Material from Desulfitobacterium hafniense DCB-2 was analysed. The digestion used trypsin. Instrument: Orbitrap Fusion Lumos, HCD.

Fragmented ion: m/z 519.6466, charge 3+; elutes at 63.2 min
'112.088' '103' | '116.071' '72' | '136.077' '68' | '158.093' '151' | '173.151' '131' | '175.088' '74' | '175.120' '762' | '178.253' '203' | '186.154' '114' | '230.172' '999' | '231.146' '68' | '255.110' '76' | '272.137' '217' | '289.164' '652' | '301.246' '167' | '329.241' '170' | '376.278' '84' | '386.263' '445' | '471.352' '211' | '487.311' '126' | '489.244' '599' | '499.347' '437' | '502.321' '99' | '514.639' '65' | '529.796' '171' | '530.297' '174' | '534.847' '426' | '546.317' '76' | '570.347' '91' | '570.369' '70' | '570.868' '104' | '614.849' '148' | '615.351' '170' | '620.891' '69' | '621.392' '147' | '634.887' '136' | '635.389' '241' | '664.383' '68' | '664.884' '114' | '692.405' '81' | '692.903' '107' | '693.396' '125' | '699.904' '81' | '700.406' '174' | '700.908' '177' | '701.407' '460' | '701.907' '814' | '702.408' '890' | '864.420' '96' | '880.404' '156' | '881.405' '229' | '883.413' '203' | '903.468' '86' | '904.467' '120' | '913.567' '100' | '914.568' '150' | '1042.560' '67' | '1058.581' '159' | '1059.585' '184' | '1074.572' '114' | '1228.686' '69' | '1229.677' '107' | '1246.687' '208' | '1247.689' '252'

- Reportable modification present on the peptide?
  Yes, the peptide carries a TMT 6/10/11-plex tag on the N-terminus and a TMT 6/10/11-plex tag on K5.

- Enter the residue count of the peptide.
  The peptide has 10 residues.

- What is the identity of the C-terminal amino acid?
  It is arginine (R).

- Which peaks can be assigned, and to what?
  m/z 175.12: y1
m/z 289.16: y2
m/z 489.24: y4
m/z 1058.58: y7
m/z 529.80: y7^2+
m/z 1228.69: y9
m/z 614.85: y9^2+
m/z 329.24: b1
m/z 386.26: b2
m/z 499.35: b3
m/z 534.85: b6^2+
m/z 570.37: b7^2+
m/z 634.89: b8^2+
m/z 158.09: y1-NH3
m/z 272.14: y2-NH3
m/z 301.25: a1
m/z 471.35: a3
m/z 570.35: PK(tmt)D internal
m/z 112.09: imm(R-NH3)
m/z 230.17: intact tag
m/z 530.30: y7^2+ isotope
m/z 615.35: y9^2+ isotope
m/z 1059.59: y7 isotope

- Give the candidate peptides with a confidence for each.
  (tmt)-VGIPK(tmt)DAENR
ID confidence: 99%

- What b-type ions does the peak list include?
  b1, b2, b3, b6, b7 and b8.

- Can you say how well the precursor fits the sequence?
  Since the calculated m/z is 519.6435, the error works out to +5.9 ppm.

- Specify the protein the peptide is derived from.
  Dihydropteroate synthase DHPS (Dhaf_2792, B8FX97), residues 129 to 138.